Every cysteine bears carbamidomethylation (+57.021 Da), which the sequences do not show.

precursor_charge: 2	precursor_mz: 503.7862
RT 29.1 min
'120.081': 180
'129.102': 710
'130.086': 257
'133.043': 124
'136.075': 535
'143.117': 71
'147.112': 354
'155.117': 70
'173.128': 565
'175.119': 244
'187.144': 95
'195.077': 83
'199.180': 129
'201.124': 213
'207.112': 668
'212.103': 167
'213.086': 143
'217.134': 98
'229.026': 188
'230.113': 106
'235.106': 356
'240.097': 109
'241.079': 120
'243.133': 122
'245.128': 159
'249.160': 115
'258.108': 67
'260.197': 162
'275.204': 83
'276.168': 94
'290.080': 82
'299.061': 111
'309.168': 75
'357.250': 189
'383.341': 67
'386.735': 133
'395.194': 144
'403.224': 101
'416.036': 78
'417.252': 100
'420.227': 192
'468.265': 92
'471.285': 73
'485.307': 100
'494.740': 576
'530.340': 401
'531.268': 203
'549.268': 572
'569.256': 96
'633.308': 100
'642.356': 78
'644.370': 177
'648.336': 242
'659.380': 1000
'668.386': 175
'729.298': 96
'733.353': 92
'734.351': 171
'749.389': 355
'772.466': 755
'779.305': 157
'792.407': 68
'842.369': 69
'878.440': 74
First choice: AYIEINRK, probability 99%
PTMs: none
Molecular formula: C45H75N13O13
Error: -2.9 ppm
Explained intensity: 41%
Cleavages seen: 6 of 7
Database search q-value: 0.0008
From protein: Zinc finger protein 638 (ZNF638, Q14966)
Residues: 944-951
Organism: Homo sapiens
Stretches of unproven order: N6-R7
Peak labels: 659.380 -> y5+, 772.466 -> y6+, 129.102 -> y1-H2O+, 207.112 -> a2+, 136.075 -> Imm-Y, 530.340 -> y4+, 235.106 -> b2+, 147.112 -> y1+, 130.086 -> y1-NH3+, 386.735 -> y6++, 417.252 -> y3+, 468.265 -> y7++, 642.356 -> y5-NH3+

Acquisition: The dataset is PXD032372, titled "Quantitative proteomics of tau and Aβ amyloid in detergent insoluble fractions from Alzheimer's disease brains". In terms of species, the sample is from Homo sapiens. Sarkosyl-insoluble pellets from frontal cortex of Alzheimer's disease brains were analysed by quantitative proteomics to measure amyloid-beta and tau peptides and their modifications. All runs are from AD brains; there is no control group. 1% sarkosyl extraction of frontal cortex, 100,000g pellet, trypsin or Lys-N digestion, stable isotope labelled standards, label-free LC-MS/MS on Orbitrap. Sample details: material: frontal cortex; clinical group: Alzheimer's disease. The protease here was trypsin. These are HCD spectra acquired on Orbitrap Eclipse.